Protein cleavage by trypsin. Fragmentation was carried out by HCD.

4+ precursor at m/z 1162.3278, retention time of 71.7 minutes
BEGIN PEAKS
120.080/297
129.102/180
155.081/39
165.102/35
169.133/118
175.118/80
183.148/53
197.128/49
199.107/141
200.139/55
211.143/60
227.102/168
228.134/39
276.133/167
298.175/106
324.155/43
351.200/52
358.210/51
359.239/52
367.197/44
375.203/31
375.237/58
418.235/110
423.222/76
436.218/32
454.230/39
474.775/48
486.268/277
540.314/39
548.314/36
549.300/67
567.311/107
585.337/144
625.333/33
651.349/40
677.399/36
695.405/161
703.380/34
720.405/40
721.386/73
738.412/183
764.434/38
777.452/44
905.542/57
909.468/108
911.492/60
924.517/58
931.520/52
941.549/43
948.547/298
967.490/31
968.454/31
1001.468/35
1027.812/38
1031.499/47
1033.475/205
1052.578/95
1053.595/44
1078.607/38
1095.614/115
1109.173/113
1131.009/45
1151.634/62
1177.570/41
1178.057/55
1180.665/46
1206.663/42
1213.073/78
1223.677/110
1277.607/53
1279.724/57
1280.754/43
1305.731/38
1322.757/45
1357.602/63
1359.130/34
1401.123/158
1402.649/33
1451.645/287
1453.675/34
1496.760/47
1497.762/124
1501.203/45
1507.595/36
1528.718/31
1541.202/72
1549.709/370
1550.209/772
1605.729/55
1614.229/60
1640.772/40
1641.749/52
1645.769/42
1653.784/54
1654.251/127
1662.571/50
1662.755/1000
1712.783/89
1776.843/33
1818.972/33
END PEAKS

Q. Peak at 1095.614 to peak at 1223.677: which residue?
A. Here the gap is 128.063, a match for glutamine (Q) with its residue mass of 128.059.

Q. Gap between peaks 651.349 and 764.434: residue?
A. The difference is 113.085, which corresponds to leucine or isoleucine (L/I), residue mass 113.084.

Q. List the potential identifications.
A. [Carbamyl]-KPTPASIPLFQVPEPVTSC[Carbamidomethyl]EAYEEDRETFMNKFIYEIAR
Estimated confidence: almost certain, 99%

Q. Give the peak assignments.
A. 120.080 Imm-F | 169.133 VP-CO internal | 175.118 y1 | 183.148 IP-CO internal | 197.128 VP internal | 199.107 PT internal | 200.139 QV-CO internal | 211.143 IP internal | 227.102 PE internal | 228.134 QV internal | 276.133 FQ internal | 298.175 SIP internal | 324.155 PEP internal | 358.210 PLF internal | 359.239 y3 | 367.197 PTPA internal | 375.203 FQV internal | 418.235 b8²⁺ | 423.222 VPEP internal | 454.230 QVPE internal | 474.775 b9²⁺ | 486.268 PLFQ internal | 548.314 b10²⁺ | 567.311 PTPASI internal | 585.337 PLFQV internal | 625.333 b6 | 651.349 y5 | 720.405 b7-H2O | 721.386 b7-NH3 | 738.412 b7 | 764.434 y6 | 909.468 y14²⁺ | 911.492 y7 | 931.520 b9-NH3 | 948.547 b9 | 1031.499 y16²⁺ | 1033.475 y25³⁺ | 1095.614 b10 | 1177.570 y18²⁺ | 1206.663 b11-NH3 | 1213.073 y19²⁺ | 1223.677 b11 | 1277.607 y20²⁺ | 1305.731 b12-NH3 | 1322.757 b12 | 1357.602 y21²⁺ | 1401.123 y22²⁺ | 1451.645 y23²⁺ | 1501.203 y24²⁺ | 1541.202 y25-NH3²⁺ | 1549.709 y25²⁺ | 1550.209 y25²⁺+i | 1605.729 y26-NH3²⁺ | 1614.229 y26²⁺ | 1654.251 y27-NH3²⁺ | 1662.755 y27²⁺

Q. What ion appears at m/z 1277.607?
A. The ion at m/z 1277.607 is y20²⁺, corresponding to the last 20 residues (EAYEEDRETFMNKFIYEIAR), charge 2+.

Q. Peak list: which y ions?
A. y1, y3, y5, y6, y7, y14, y16, y18, y19, y20, y21, y22, y23, y24, y25, y26 and y27.

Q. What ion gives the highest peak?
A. You are looking at y27²⁺ at m/z 1662.755, which corresponds to the last 27 residues (PEPVTSCEAYEEDRETFMNKFIYEIAR), charge 2+.

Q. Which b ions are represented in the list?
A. b6, b7, b8, b9, b10, b11 and b12.